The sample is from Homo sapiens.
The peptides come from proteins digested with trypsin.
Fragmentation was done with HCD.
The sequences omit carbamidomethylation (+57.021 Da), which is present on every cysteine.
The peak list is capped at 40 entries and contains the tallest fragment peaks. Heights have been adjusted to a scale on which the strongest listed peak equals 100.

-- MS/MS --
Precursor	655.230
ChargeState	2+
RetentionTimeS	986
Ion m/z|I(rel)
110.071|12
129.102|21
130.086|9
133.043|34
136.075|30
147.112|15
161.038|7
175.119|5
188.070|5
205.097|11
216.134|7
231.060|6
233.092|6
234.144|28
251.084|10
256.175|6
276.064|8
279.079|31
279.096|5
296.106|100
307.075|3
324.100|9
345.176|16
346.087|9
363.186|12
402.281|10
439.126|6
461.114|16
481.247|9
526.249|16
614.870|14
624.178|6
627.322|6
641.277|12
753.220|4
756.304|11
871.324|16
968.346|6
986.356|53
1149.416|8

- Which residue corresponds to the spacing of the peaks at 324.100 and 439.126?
  The gap is 115.026, which matches aspartate (D), residue mass 115.027.

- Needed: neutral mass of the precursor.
  It is 1308.445 Da, since (m/z − 1.00728) × 2 gives that value.

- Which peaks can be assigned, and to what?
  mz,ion
147.11,y1+ +K
234.14,y2+ +S
363.19,y3+ +E
526.25,y4+ +Y
641.28,y5+ +D
756.30,y6+ +D
871.32,y7+ +D
986.36,y8+ +D
1149.42,y9+ +Y
324.10,b2+ +CY
439.13,b3+ +D
129.10,y1-H2O+
130.09,y1-NH3+
216.13,y2-H2O+
345.18,y3-H2O+
968.35,y8-H2O+
133.04,a1+
296.11,a2+
231.06,int DD
279.10,int YD
346.09,int DDD
461.11,int DDDD
136.08,immonium Y

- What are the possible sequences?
  CYDDDDYESK (confidence 99%)

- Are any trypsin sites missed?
  None.

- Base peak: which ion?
  m/z: 296.106 | Ion: a2+ | Description: the first 2 residues (CY), charge 1+, minus CO

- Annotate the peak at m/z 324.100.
  m/z 324.100 = b2+; the first 2 residues (CY), charge 1+.